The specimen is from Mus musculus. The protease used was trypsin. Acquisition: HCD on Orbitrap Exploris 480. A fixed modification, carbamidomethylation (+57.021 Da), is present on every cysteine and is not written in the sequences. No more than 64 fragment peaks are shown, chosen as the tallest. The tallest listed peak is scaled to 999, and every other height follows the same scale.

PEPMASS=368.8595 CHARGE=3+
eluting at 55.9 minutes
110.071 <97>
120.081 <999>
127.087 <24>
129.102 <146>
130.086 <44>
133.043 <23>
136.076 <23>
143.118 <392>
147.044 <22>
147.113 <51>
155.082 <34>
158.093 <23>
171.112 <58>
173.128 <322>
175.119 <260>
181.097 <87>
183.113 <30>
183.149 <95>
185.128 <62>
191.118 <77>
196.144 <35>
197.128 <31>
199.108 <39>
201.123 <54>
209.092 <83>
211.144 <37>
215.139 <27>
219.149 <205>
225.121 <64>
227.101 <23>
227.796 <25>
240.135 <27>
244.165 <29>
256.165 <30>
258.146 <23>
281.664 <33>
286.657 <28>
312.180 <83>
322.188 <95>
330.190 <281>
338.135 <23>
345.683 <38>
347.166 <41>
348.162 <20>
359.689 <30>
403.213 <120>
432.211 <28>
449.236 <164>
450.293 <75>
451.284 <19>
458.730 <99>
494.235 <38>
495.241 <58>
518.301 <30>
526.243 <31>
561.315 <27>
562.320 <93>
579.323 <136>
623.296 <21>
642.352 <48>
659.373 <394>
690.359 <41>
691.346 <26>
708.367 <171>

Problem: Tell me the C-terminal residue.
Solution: Arginine (R).

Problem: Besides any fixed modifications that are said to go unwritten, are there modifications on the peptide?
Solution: No, none to report.

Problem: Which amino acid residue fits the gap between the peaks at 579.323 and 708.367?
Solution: A residue mass of 129.043, that of glutamate (E), matches the observed gap of 129.044.

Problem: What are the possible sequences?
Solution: GLEPEEKFR (confident, 99%)

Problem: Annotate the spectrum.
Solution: 120.081 = F immonium; 143.118 = a2; 158.093 = y1-NH3; 171.112 = b2; 175.119 = y1; 199.108 = int EP-CO; 209.092 = int EP-H2O; 227.101 = int EP; 240.135 = int EK-H2O; 258.146 = int EK; 322.188 = y2; 345.683 = y5-H2O++; 403.213 = y6++; 458.730 = y7-H2O++; 561.315 = y4-H2O; 579.323 = y4; 690.359 = y5-H2O; 691.346 = y5-NH3; 708.367 = y5